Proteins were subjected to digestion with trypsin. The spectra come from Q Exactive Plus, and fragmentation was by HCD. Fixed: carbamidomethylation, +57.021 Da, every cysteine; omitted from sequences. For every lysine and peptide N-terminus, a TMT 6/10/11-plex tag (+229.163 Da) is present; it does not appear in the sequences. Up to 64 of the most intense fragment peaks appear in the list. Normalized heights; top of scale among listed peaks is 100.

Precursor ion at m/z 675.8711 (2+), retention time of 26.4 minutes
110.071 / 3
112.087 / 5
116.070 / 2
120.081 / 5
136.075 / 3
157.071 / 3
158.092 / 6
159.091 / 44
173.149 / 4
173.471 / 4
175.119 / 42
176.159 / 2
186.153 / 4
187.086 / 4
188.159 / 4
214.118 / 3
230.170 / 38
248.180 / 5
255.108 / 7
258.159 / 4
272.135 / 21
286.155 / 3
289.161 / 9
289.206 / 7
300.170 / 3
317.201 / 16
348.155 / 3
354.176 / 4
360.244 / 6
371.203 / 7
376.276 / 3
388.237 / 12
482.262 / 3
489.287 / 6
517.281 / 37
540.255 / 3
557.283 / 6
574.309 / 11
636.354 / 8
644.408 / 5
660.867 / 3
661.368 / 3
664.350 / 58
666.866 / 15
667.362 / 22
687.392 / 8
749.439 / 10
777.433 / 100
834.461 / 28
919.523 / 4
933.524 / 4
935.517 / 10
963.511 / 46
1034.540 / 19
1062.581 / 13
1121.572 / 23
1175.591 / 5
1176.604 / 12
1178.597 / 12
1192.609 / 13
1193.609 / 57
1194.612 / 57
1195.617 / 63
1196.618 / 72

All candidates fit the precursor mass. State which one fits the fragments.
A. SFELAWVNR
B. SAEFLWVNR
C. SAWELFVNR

SAEFLWVNR, choice B.

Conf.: confident, 99%
Fragment ions: 175.119 y1 +R, 289.161 y2 +N, 574.309 y4 +WV, 687.392 y5 +L, 834.461 y6 +F, 1034.540 y8 +AE, 317.201 b1 +S, 388.237 b2 +A, 517.281 b3 +E, 664.350 b4 +F, 777.433 b5 +L, 963.511 b6 +W, 1062.581 b7 +V, 158.092 y1-NH3, 272.135 y2-NH3, 371.203 y3-NH3, 557.283 y4-NH3, 289.206 a1, 360.244 a2, 489.287 a3, 636.354 a4, 749.439 a5, 935.517 a6, 666.866 p-H2O^2, 667.362 p-NH3^2, 214.118 internal VN, 258.159 internal WV-CO, 286.155 internal WV, 300.170 internal LW, 348.155 internal AEF, 112.087 imm. R-NH3, 120.081 imm. F, 159.091 imm. W, 230.170 whole tag